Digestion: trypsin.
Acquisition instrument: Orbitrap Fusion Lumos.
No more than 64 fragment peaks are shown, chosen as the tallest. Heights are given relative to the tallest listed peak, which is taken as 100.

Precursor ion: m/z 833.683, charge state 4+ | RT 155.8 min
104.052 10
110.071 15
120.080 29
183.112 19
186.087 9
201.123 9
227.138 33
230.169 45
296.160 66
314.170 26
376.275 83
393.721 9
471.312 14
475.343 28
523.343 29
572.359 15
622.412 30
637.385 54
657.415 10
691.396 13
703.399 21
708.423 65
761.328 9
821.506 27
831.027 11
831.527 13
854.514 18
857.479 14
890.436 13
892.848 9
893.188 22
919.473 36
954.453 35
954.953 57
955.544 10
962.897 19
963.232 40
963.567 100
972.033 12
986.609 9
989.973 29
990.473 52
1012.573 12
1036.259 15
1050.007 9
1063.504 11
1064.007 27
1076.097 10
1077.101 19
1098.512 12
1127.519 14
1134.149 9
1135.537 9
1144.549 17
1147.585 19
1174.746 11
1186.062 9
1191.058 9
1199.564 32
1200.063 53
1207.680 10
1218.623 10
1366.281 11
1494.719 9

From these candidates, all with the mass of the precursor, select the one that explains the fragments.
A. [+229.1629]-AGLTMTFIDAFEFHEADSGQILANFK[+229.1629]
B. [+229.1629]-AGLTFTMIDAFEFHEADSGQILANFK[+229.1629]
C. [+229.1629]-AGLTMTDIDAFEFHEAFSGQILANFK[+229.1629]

[+229.1629]-AGLTMTDIDAFEFHEAFSGQILANFK[+229.1629], option C.

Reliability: 0.99
Peaks accounted for: 376.275 y1 +K[+229.1629]; 523.343 y2 +F; 637.385 y3 +N; 708.423 y4 +A; 821.506 y5 +L; 471.312 b3 +[+229.1629]-AGL; 572.359 b4 +T; 703.399 b5 +M; 919.473 b7 +TD; 1147.585 b9 +ID; 1218.623 b10 +A; 1494.719 b12 +FE; 954.453 b15^2 +FHE; 989.973 b16^2 +A; 1063.504 b17^2 +F; 1135.537 b19^2 +SG; 1199.564 b20^2 +Q; 691.396 y4-NH3; 1191.058 b20-NH3^2; 104.052 immonium M; 110.071 immonium H; 120.080 immonium F; 230.169 tag ion; 954.953 b15^2 iso1; 990.473 b16^2 iso1; 1064.007 b17^2 iso1; 1200.063 b20^2 iso1